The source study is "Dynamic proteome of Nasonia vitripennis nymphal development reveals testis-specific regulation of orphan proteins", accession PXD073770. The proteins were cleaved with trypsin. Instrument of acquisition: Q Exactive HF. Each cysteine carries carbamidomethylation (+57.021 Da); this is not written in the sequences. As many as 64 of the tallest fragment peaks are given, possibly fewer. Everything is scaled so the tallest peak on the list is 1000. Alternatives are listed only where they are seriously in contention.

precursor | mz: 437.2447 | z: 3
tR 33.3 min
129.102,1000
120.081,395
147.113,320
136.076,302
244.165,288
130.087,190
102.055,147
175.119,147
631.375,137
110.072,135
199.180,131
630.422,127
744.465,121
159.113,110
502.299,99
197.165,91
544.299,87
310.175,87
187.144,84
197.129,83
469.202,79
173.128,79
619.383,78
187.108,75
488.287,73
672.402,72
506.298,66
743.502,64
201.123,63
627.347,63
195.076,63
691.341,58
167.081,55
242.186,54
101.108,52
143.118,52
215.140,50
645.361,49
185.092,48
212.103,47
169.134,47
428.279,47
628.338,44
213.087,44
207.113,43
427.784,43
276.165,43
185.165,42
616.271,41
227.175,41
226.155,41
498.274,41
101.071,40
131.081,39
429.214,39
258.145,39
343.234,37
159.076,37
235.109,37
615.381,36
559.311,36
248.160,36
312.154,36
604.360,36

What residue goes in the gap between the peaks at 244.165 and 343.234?
Spacing 99.069 -> valine (V), residue mass 99.068.

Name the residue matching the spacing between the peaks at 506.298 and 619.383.
The difference is 113.085, which corresponds to leucine or isoleucine (L/I), residue mass 113.084.

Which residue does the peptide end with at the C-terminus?
That is lysine (K).

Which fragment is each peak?
101.11 → a1
129.10 → y1-H2O
130.09 → y1-NH3
136.08 → imm. Y
147.11 → y1
226.16 → y2-H2O
242.19 → b2
244.17 → y2
343.23 → y3
488.29 → b4-H2O
506.30 → b4
619.38 → b5
627.35 → y6-CH4SO
691.34 → y6

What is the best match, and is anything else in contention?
{"KLYTLM[+15.9949]SNVPK": 0.99}

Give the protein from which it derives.
Bee-milk protein (100116091, A0A7M6UFA6), residues 362 to 372.

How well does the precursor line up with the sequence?
The computed m/z is 437.2443; the error is therefore +0.8 ppm.

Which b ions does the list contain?
b2, b4 and b5.